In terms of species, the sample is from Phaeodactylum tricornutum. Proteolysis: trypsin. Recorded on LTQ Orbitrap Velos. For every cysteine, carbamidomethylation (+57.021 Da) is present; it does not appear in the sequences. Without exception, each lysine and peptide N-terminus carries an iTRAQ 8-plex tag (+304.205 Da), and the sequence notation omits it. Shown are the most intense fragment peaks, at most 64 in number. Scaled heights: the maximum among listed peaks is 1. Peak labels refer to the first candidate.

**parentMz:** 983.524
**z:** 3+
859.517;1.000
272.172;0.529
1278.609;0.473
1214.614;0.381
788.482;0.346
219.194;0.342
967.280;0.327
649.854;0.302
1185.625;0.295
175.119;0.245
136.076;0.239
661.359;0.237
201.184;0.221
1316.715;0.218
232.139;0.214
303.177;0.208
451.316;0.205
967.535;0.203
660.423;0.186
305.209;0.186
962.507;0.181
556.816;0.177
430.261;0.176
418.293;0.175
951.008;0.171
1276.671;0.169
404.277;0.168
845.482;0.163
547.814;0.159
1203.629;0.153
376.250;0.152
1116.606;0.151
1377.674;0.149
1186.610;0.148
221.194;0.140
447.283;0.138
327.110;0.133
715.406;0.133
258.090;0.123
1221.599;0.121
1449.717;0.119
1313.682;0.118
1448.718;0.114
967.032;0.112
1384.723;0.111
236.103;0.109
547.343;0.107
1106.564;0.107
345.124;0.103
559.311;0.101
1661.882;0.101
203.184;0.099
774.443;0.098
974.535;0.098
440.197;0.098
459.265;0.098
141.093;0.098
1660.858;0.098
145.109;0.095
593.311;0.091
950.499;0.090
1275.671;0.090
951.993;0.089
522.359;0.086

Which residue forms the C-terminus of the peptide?
R, that is, arginine.

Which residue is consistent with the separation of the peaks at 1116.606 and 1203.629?
The residue matching the gap of 87.023 is serine (S), residue mass 87.032.

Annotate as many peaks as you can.
m/z 175.12: y1+
m/z 232.14: y2+
m/z 258.09: int(PC)
m/z 303.18: y3+
m/z 327.11: int(PCS-H2O)
m/z 345.12: int(PCS)
m/z 418.29: b1+
m/z 459.27: y5+
m/z 547.34: b2+
m/z 660.42: b3+
m/z 661.36: y7+
m/z 774.44: y8+
m/z 788.48: b4+
m/z 845.48: y9+
m/z 859.52: b5+
m/z 1106.56: y11+
m/z 1116.61: b7+
m/z 1185.63: b8-H2O+
m/z 1186.61: b8-NH3+
m/z 1203.63: b8+
m/z 1214.61: y13-CH4SO+
m/z 1221.60: y12+
m/z 1278.61: y13+
m/z 1313.68: y14-CH4SO+
m/z 1316.72: b9+
m/z 1377.67: y14+
m/z 1384.72: y15-CH4SO+
m/z 1448.72: y15+
m/z 1449.72: y15+ isotope

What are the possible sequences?
IEIQAPCSILAAVGDNM[Oxidation]ALTTGVAGR
Match confidence: 0.99
Other possibilities: none close

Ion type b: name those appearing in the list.
b1, b2, b3, b4, b5, b7, b8 and b9.

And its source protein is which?
aspartate kinase (PTTT1_LOCUS14573, A0A8J9S651), residues 260 to 285.